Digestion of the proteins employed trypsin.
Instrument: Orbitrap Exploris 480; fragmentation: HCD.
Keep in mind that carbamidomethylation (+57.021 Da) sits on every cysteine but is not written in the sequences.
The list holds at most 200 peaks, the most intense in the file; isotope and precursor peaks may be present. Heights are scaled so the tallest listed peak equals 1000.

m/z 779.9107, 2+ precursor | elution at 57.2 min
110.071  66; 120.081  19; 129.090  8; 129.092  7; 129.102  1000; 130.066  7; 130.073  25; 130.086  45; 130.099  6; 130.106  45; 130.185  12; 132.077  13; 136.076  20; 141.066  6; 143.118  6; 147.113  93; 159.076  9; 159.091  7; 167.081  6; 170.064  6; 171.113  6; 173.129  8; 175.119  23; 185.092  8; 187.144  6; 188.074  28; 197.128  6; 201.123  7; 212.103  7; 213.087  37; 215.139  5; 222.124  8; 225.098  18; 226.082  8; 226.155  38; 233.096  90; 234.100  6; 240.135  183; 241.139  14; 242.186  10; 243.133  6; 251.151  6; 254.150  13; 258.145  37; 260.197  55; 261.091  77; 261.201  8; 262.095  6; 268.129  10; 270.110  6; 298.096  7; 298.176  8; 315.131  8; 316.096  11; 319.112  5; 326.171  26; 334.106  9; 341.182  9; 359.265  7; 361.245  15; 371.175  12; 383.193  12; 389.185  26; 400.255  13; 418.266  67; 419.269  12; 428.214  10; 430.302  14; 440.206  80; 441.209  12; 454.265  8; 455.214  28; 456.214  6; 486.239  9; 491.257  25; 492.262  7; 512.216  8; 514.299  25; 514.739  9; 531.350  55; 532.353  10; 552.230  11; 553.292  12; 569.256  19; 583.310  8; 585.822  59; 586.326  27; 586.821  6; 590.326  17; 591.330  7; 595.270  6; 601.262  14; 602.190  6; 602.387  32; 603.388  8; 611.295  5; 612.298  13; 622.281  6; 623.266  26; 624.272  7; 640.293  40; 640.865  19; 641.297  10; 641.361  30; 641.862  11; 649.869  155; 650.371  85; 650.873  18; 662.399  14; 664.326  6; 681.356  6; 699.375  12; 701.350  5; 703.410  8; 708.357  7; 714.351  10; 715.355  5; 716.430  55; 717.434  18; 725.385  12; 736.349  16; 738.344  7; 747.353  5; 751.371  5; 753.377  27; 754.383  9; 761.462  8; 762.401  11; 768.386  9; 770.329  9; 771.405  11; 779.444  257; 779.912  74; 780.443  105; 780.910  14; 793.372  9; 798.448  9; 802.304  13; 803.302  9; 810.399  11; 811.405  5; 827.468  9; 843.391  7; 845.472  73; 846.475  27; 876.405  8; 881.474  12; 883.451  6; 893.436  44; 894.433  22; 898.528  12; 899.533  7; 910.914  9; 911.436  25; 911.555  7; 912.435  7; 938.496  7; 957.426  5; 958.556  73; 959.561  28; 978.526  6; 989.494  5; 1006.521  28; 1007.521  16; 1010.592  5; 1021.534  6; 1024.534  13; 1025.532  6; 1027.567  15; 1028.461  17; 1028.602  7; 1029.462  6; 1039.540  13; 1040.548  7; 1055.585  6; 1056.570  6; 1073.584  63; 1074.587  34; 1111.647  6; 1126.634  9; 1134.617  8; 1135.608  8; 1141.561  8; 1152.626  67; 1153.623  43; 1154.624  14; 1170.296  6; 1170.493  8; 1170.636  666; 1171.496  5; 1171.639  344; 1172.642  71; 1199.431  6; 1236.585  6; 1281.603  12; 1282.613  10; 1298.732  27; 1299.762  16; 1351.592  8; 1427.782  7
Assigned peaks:
m/z 147.113: y1 +K
m/z 260.197: y2 +I
m/z 361.245: y3 +T
m/z 418.266: y4 +G
m/z 531.350: y5 +L
m/z 602.387: y6 +A
m/z 716.430: y7 +N
m/z 845.472: y8 +E
m/z 958.556: y9 +I
m/z 1073.584: y10 +D
m/z 1170.636: y11 +P
m/z 585.822: y11++
m/z 1298.732: y12 +K
m/z 649.869: y12++
m/z 1427.782: y13 +E
m/z 261.091: b2 +ME
m/z 389.185: b3 +K
m/z 486.239: b4 +P
m/z 601.262: b5 +D
m/z 714.351: b6 +I
m/z 843.391: b7 +E
m/z 957.426: b8 +N
m/z 514.739: b9++ +A
m/z 1141.561: b10 +L
m/z 129.102: y1-H2O
m/z 130.086: y1-NH3
m/z 242.186: y2-H2O
m/z 400.255: y4-H2O
m/z 827.468: y8-H2O
m/z 1152.626: y11-H2O
m/z 640.865: y12-H2O++
m/z 641.361: y12-NH3++
m/z 371.175: b3-H2O
m/z 1281.603: b12-H2O
m/z 233.096: a2
m/z 779.912: precursor++
m/z 141.066: internal GT-H2O
m/z 143.118: internal LG-CO
m/z 159.076: internal GT
m/z 171.113: internal LG
m/z 185.092: internal PD-CO
m/z 187.144: internal TI-CO
m/z 197.128: internal TI-H2O
m/z 213.087: internal PD
m/z 215.139: internal TI
m/z 226.155: internal KP
m/z 240.135: internal EK-H2O
m/z 243.133: internal IE
m/z 258.145: internal EK
m/z 315.131: internal ENA
m/z 326.171: internal PDI
m/z 341.182: internal KPD
m/z 428.214: internal IENA
m/z 454.265: internal KPDI
m/z 455.214: internal PDIE
m/z 569.256: internal PDIEN
m/z 640.293: internal PDIENA
m/z 234.100: a2 isotope
m/z 241.139: internal EK-H2O isotope
m/z 261.201: y2 isotope
m/z 262.095: b2 isotope
m/z 419.269: y4 isotope
m/z 456.214: internal PDIE isotope
m/z 532.353: y5 isotope
m/z 586.326: y11++ isotope
m/z 603.388: y6 isotope
m/z 641.297: internal PDIENA isotope
m/z 641.862: y12-NH3++ isotope
m/z 650.371: y12++ isotope
m/z 650.873: y12++ 2nd isotope
m/z 715.355: b6 isotope
m/z 717.434: y7 isotope
m/z 846.475: y8 isotope
m/z 959.561: y9 isotope
m/z 1074.587: y10 isotope
m/z 1153.623: y11-H2O isotope
m/z 1154.624: y11-H2O 2nd isotope
m/z 1171.639: y11 isotope
m/z 1172.642: y11 2nd isotope
m/z 1282.613: b12-H2O isotope
ID: MEKPDIENALGTIK
Match probability: 99%
Chemical formula: C67H115N17O23S; Mass error: -0.3 ppm; Backbone bonds with an ion: 13 of 13; Measured neutral mass: 1557.807 Da